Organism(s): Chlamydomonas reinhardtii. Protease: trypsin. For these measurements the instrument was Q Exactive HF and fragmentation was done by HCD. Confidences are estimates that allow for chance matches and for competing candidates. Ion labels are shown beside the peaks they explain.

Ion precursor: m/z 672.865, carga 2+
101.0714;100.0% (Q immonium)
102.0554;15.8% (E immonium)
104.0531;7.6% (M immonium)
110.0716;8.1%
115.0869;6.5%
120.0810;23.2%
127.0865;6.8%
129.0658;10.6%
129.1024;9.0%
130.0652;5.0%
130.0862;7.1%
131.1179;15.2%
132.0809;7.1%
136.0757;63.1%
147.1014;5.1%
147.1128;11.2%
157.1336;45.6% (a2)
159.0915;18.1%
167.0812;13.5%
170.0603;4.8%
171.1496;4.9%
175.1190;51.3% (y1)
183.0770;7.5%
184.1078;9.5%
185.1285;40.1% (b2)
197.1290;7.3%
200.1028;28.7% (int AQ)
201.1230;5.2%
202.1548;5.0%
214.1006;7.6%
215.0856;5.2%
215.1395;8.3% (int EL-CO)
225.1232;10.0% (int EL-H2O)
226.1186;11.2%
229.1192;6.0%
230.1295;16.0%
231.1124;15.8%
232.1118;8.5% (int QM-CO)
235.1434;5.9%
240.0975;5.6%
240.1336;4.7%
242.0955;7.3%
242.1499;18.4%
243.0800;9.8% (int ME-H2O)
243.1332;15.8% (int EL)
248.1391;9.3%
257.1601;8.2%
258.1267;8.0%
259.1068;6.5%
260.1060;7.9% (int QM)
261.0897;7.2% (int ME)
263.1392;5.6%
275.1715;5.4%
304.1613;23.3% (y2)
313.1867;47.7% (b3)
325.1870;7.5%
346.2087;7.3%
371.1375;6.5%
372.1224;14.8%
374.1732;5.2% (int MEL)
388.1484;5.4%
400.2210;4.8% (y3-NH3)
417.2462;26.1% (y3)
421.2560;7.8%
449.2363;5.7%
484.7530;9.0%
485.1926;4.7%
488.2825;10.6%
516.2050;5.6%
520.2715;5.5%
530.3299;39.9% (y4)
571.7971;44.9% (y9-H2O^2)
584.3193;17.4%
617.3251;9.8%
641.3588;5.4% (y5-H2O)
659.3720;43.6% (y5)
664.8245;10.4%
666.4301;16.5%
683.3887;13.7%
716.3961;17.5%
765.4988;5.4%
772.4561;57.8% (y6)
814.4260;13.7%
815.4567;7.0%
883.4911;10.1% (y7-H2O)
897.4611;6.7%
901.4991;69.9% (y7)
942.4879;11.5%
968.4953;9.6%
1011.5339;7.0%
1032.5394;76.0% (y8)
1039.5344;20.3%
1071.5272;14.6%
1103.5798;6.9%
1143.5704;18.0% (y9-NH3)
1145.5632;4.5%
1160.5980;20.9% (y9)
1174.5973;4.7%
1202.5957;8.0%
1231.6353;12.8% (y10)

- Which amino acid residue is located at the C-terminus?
  R = arginine.

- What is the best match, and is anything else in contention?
    LAQMELELIER [very high, 99%]
Likely interfering peptide: AAQLRPEMAAYVVEAAAQK/3 at m/z 673.02, with 147.11 y1, 275.17 y2, 346.21 y3, 488.28 y5, 617.33 y6, 716.40 y7, 815.46 y8, 897.46 b8, 968.50 b9, 1039.53 b10, 1202.60 b11